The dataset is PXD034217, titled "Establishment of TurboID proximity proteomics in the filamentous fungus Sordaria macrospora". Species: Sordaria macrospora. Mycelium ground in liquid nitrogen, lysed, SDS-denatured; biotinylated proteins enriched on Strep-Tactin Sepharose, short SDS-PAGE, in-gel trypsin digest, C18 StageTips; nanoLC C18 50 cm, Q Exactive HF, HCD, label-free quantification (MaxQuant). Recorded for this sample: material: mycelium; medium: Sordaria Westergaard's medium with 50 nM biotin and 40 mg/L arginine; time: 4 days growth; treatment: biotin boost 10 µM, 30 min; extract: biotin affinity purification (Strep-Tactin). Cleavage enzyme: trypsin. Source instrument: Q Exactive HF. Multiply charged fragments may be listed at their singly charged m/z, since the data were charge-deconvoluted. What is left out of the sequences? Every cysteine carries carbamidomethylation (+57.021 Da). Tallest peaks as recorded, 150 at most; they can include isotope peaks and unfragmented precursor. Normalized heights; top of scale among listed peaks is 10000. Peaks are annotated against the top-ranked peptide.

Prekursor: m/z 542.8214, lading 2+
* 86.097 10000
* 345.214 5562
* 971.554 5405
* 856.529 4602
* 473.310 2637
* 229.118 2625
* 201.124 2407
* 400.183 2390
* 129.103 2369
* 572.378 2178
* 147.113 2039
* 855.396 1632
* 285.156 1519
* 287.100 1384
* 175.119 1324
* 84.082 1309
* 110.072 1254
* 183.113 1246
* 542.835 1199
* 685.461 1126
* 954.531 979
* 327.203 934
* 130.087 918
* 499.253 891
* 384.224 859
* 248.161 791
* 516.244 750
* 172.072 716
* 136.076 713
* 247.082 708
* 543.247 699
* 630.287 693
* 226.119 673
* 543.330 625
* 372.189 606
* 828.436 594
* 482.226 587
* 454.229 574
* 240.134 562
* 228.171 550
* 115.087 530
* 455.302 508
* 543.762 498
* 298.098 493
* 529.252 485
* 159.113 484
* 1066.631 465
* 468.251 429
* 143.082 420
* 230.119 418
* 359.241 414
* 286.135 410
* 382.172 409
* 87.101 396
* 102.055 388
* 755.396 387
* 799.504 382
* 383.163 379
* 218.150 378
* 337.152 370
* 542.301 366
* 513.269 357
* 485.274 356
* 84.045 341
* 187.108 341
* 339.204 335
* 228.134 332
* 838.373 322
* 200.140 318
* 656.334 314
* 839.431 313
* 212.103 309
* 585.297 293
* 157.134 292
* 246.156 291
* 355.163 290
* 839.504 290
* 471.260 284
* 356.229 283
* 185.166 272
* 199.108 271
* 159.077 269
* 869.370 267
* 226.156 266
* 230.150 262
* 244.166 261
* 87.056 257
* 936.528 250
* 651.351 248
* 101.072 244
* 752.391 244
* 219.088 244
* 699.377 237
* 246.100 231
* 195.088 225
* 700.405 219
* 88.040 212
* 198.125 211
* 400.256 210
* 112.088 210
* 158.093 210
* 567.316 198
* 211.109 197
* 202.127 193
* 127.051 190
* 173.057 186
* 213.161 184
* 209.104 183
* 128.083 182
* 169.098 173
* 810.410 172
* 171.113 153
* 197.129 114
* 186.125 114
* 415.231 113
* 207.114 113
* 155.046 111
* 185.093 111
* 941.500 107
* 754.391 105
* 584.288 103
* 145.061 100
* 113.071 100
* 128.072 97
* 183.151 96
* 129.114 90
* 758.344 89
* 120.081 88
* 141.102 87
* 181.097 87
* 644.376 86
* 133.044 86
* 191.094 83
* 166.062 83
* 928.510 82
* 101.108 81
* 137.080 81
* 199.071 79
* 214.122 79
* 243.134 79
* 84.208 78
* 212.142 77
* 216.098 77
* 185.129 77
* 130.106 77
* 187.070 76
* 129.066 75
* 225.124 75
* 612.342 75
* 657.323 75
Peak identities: y1 147.113, y2 248.161, y3 345.214, y4 473.310, y5 572.378, y6 685.461, y7 799.504, y7^2 400.256, y8 856.529, y9 971.554, b2 229.118, b4 400.183, b5 513.269, b6 612.342, y1-H2O 129.103, y1-NH3 130.087, y2-H2O 230.150, y3-H2O 327.203, y4-H2O 455.302, y8-NH3 839.504, y9-NH3 954.531, b2-H2O 211.109, b4-H2O 382.172, a2 201.124, a4 372.189, a5 485.274, DG-CO internal 145.061, PT-CO internal 171.113, GN internal 172.072, DG internal 173.057, PT-H2O internal 181.097, LV-CO internal 185.166, PT internal 199.108, NL-CO internal 200.140, LV internal 213.161, KP internal 226.156, NL internal 228.134, VK internal 228.171, GNL internal 285.156, DGN internal 287.100, GNLV internal 384.224, imm K-NH3 84.082, imm L/I 86.097, imm N 87.056, imm D 88.040, imm K 101.108, imm L/I 13C 87.101, y1-H2O 13C 130.106, a2 13C 202.127
Top candidate: IDGNLVKPTK [0.99]
Modified residues: none | Calculated monoisotopic mass: 1083.6288 Da | Mass error: -0.5 ppm | Matched intensity: 64% | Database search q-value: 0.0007 | Protein: Leukotriene A-4 hydrolase homolog (SMACR_09169, A0A8S9A0X3) | Species: Sordaria macrospora | Neutral mass: 1083.628 Da | Stretches of unproven order: none